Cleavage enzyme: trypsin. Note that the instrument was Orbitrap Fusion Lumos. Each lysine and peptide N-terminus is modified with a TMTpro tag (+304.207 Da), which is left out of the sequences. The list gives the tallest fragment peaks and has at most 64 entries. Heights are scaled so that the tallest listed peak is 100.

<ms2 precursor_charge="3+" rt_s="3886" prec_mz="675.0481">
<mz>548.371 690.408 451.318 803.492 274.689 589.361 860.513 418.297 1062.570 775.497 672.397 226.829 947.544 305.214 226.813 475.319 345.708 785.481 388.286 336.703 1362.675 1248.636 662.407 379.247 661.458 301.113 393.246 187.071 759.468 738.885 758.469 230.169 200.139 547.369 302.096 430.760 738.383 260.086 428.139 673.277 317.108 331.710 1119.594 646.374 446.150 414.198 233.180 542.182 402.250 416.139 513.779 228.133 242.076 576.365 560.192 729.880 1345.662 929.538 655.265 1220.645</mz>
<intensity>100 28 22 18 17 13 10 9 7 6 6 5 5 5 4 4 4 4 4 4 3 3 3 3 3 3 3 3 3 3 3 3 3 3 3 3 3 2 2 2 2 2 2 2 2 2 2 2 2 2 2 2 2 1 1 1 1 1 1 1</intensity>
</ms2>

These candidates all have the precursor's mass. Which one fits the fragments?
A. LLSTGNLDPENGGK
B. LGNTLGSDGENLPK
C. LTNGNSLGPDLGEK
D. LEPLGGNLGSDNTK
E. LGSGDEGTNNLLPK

B, sequence LGNTLGSDGENLPK. Count of matched b and y ions: 2 for A, 17 for B, 3 for C, 2 for D and 7 for E.

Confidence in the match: firm, 99%
Fragment matches: internal GE at 187.071; internal NL-CO at 200.139; internal NL at 228.133; internal GSD-H2O at 242.076; internal GSD at 260.086; y2^2+ at 274.689; internal GEN at 301.113; internal DGE at 302.096; tag ion at 305.214; internal GSDG at 317.108; internal GENL at 414.198; internal DGEN at 416.139; b1 at 418.297; y1 at 451.318; b2 at 475.319; y2 at 548.371; b3 at 589.361; y3 at 661.458; b4-H2O at 672.397; b4 at 690.408; y4-NH3 at 758.469; y4 at 775.497; b5-H2O at 785.481; b5 at 803.492; b6 at 860.513; b7-H2O at 929.538; b7 at 947.544; b8 at 1062.570; b9 at 1119.594; y9 at 1220.645; b10 at 1248.636; b11-NH3 at 1345.662; b11 at 1362.675